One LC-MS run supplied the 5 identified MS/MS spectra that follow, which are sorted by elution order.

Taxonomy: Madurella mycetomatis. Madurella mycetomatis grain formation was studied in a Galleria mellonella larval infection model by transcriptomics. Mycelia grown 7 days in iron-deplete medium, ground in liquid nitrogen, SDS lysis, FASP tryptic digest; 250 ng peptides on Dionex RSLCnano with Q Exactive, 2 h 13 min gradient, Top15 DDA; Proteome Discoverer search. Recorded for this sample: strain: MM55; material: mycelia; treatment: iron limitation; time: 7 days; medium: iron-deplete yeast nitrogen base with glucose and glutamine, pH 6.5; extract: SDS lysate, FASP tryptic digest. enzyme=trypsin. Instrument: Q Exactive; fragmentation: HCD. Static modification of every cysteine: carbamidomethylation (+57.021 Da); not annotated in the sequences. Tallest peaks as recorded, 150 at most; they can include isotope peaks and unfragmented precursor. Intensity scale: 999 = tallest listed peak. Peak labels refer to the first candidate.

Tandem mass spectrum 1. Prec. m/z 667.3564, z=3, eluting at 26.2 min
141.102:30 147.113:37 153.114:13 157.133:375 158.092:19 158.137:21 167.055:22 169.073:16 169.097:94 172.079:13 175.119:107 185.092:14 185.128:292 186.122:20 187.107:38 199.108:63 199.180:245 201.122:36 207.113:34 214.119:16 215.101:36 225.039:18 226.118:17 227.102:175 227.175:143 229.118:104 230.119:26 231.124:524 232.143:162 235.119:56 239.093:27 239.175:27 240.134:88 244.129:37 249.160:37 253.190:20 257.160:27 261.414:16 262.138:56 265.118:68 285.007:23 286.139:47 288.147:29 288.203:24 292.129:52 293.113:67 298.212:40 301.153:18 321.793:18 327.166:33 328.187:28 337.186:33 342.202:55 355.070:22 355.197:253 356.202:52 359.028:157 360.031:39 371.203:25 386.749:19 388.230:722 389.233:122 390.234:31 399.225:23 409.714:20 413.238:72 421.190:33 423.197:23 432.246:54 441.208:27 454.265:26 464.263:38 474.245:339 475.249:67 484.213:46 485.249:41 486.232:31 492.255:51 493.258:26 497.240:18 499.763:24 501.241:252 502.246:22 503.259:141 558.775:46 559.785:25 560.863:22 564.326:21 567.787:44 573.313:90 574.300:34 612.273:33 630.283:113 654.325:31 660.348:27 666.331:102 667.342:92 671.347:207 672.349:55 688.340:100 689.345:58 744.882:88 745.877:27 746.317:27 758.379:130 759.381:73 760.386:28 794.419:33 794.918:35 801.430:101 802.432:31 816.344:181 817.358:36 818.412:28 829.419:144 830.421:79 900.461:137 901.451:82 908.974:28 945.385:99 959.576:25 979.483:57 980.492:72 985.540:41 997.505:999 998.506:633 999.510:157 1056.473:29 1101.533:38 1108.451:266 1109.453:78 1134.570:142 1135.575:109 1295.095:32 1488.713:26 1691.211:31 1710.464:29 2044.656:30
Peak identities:
997.505,y11
388.230,y4
998.506,y11 M+1
157.133,a2
185.128,b2
355.197,PEK internal
199.180,LI-CO internal
671.347,y7
227.102,PE internal
999.510,y11 M+2
829.419,y9
227.175,LI internal
1134.570,y12
503.259,y5
900.461,y10
758.379,y8
389.233,y4 M+1
1135.575,y12 M+1
175.119,y1
229.118,ID internal
169.097,PA internal
744.882,y15^2
240.134,PAA internal
830.421,y9 M+1
759.381,y8 M+1
413.238,b4
980.492,y11-NH3
199.108,PE-CO internal
979.483,y11-H2O
235.119,HP internal
342.202,LID internal
672.349,y7 M+1
356.202,PEK internal M+1
492.255,PEKH internal
558.775,y12-H2O^2
567.787,y12^2
985.540,b9-H2O
298.212,b3
187.107,DV-CO internal
201.122,ID-CO internal
215.101,DV internal
794.918,y16^2 M+1
574.300,y6
327.166,PAAS internal
794.419,y16^2
337.186,PEK-H2O internal
390.234,y4 M+2
654.325,y7-NH3
486.232,y5-NH3
141.102,PA-CO internal
328.187,IDV internal
760.386,y8 M+2
660.348,PEKHPA internal
257.160,y2-NH3
230.119,ID internal M+1
454.265,VPEK internal
493.258,PEKH internal M+1
371.203,y4-NH3
158.137,a2 M+1
158.092,y1-NH3
214.119,GGV internal
185.092,SP internal
Best match: ALIDVPEKHPAASPAN[Deamidated]GGVR
Probability: 99%
Could also be: -
Mods: deamidation on N16; Chemical formula: C87H142N26O28; Precursor mass error: -0.7 ppm; Protein's organism: Madurella mycetomatis

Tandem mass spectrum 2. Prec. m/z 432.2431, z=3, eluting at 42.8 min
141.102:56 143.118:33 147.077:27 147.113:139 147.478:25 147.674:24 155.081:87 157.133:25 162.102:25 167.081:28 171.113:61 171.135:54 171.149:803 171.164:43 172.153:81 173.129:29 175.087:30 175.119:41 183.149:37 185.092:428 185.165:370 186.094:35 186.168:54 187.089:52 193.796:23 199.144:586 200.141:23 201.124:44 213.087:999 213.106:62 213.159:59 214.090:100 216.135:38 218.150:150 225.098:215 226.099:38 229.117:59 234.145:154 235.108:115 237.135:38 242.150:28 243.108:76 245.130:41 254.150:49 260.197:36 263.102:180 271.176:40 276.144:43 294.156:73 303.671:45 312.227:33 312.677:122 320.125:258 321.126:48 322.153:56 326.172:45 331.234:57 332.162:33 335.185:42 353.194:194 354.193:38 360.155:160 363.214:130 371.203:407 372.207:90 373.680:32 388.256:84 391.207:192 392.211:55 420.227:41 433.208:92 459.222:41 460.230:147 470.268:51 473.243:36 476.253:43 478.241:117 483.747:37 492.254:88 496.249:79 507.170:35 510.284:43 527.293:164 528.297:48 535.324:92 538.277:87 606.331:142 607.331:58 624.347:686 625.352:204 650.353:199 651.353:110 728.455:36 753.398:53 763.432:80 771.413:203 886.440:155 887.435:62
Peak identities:
213.087,PD internal
171.149,a2
624.347,y6
199.144,b2
185.092,PD-CO internal
371.203,y3
185.165,VI-CO internal
225.098,HS internal
625.352,y6 M+1
771.413,y7
353.194,y3-H2O
391.207,PGVH internal
263.102,DF internal
527.293,y5
360.155,PDF internal
886.440,y8
234.145,y2
606.331,y6-H2O
147.113,y1
312.677,y6^2
478.241,PGVHS internal
235.108,DF-CO internal
214.090,PD internal M+1
372.207,y3 M+1
492.254,y9^2
155.081,PG internal
172.153,a2 M+1
294.156,GVH internal
887.435,y8 M+1
213.159,VI internal
607.331,y6-H2O M+1
392.211,PGVH internal M+1
186.168,VI-CO internal M+1
753.398,y7-H2O
470.268,y4
254.150,PGV internal
528.297,y5 M+1
303.671,y6-H2O^2
326.172,IPD internal
245.130,FP internal
226.099,HS internal M+1
216.135,y2-H2O
237.135,VH internal
473.243,IPDF internal
186.094,PD-CO internal M+1
312.227,b3
Best match: VVIPDFPGVHSK
Probability: 99%
Could also be: -
Mods: none; Chemical formula: C61H95N15O16; Precursor mass error: -0.5 ppm; Protein's organism: Madurella mycetomatis

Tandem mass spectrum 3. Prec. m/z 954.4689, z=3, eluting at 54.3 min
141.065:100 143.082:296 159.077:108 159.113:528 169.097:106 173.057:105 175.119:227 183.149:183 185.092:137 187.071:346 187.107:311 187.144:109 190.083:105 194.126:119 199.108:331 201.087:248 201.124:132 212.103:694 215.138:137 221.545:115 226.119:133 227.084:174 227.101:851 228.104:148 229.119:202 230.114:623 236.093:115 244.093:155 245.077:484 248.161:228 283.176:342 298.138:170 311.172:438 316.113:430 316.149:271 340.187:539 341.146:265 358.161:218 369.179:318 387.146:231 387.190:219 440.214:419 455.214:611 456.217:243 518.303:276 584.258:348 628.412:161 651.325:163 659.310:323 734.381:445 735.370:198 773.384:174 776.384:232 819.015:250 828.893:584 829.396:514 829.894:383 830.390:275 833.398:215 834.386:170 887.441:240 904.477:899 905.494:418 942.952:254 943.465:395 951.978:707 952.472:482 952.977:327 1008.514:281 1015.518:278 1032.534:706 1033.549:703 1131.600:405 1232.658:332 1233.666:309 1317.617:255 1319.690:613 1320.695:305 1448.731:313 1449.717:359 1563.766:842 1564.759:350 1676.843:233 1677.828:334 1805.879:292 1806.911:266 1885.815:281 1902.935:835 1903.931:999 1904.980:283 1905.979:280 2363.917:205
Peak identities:
1903.931,y17 M+1
904.477,y8
227.101,PE internal
1563.766,y14
1902.935,y17
951.978,y17^2
1032.534,y9
212.103,b3-H2O
230.114,b3
1319.690,y12
455.214,DELP internal
340.187,ELP internal
159.113,SV-CO internal
245.077,DE internal
952.472,y17^2 M+1
734.381,y6
311.172,b4-H2O
316.113,ADE internal
440.214,b5-H2O
1131.600,y10
943.465,y17-NH3^2
1564.759,y14 M+1
584.258,PEIDE internal
187.071,AD internal
1232.658,y11
199.108,PE-CO internal
952.977,y17^2 M+2
1448.731,y13
187.107,SV internal
1233.666,y11 M+1
1320.695,y12 M+1
143.082,b2
1805.879,y16
1008.514,y18^2
1015.518,y9-NH3
518.303,y4
316.149,SVE internal
942.952,y17-H2O^2
201.087,EA internal
456.217,DELP internal M+1
1676.843,y15
358.161,DEL internal
229.119,VE internal
773.384,y14-H2O^2
298.138,SVE-H2O internal
228.104,PE internal M+1
201.124,TV internal
159.077,AS internal
169.097,SV-H2O internal
141.065,AS-H2O internal
Best match: AASVEAADELPEIDESTVQGLSESQRK at M+2
Probability: 99%
Could also be: -
Mods: none; Chemical formula: C118H195N33O49

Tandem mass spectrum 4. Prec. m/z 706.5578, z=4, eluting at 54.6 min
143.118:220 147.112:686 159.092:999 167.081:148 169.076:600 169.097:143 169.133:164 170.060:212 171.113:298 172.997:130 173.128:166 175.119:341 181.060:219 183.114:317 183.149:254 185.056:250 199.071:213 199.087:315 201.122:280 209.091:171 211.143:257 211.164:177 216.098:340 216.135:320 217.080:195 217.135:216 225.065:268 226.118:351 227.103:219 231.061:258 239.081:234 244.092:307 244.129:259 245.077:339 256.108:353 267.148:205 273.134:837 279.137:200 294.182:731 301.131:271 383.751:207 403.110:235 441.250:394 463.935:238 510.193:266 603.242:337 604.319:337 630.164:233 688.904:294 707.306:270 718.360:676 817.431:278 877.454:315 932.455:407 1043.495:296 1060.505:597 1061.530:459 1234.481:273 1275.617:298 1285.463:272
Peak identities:
159.092,immonium W
273.134,a2
294.182,y2
147.112,y1
718.360,y5
1060.505,y8
932.455,y7
441.250,y3
604.319,y4
1275.617,y10
1043.495,y8-NH3
817.431,y6
301.131,b2
403.110,DDGD internal
Best match: NWDKLDDGDEDDESKQDVNYFFK at M+1
Probability: 90%
Could also be: -
Mods: none; Chemical formula: C123H172N30O47; Protein's organism: Madurella mycetomatis

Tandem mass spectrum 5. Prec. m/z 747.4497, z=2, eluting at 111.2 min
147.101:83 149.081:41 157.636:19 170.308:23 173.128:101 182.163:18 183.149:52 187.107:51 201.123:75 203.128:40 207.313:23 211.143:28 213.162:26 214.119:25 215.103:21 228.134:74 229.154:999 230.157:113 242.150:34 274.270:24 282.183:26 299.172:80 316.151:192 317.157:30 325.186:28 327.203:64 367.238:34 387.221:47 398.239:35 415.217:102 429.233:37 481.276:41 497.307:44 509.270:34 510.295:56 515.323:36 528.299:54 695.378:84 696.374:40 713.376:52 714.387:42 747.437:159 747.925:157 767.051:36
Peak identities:
229.154,y2
316.151,b3
230.157,y2 M+1
415.217,b4
173.128,a2
695.378,b7-H2O
299.172,LQG internal
201.123,b2
228.134,LN internal
327.203,LNV internal
510.295,b5-H2O
528.299,b5
713.376,b7
187.107,VD-CO internal
387.221,a4
398.239,VLQG internal
242.150,LQ internal
317.157,b3 M+1
211.143,y2-H2O
214.119,NV internal
215.103,VD internal
Best match: TVDVLQGILNVIPL
Probability: 85%
Could also be: -
Mods: none; Chemical formula: C69H120N16O20; Precursor mass error: -1.1 ppm; Protein's organism: Madurella mycetomatis